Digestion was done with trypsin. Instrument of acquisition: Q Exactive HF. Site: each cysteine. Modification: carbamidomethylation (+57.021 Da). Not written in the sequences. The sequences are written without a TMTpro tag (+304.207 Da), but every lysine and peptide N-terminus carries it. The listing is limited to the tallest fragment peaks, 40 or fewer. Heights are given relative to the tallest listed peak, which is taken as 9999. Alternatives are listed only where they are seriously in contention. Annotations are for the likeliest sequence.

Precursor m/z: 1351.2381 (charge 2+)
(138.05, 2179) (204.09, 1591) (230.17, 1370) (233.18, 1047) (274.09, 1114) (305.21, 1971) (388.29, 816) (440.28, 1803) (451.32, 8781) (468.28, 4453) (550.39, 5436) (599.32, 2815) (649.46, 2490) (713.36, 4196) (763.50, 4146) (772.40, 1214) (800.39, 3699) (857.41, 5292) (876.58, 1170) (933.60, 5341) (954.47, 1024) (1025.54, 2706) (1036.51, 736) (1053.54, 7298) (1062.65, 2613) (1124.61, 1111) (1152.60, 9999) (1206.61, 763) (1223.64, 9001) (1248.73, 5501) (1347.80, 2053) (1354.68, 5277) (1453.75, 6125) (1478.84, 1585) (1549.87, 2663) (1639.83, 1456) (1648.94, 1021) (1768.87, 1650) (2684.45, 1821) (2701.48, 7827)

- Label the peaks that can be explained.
  tag ion (305.21), a1 (440.28), y1 (451.32), b1 (468.28), y2 (550.39), b2 (599.32), y3 (649.46), b3 (713.36), y4 (763.50), a4 (772.40), b4 (800.39), b5 (857.41), y5 (876.58), y6 (933.60), b6 (954.47), a7 (1025.54), b7-17 (1036.51), b7 (1053.54), y7 (1062.65), a8 (1124.61), b8 (1152.60), b9-17 (1206.61), b9 (1223.64), y8 (1248.73), y9 (1347.80), b10 (1354.68), b11 (1453.75), y10 (1478.84), y11 (1549.87), b12 (1639.83), y12 (1648.94), b13 (1768.87), precursor (2701.48)

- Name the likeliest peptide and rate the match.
  YMNSGPVVAMVWEGLNVVK
Estimated confidence: near certain

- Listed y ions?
  y1, y2, y3, y4, y5, y6, y7, y8, y9, y10, y11 and y12.

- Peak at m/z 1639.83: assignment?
  Identity of m/z 1639.83: b12 - the first 12 residues (YMNSGPVVAMVW), charge 1+.

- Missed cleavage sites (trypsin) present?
  None.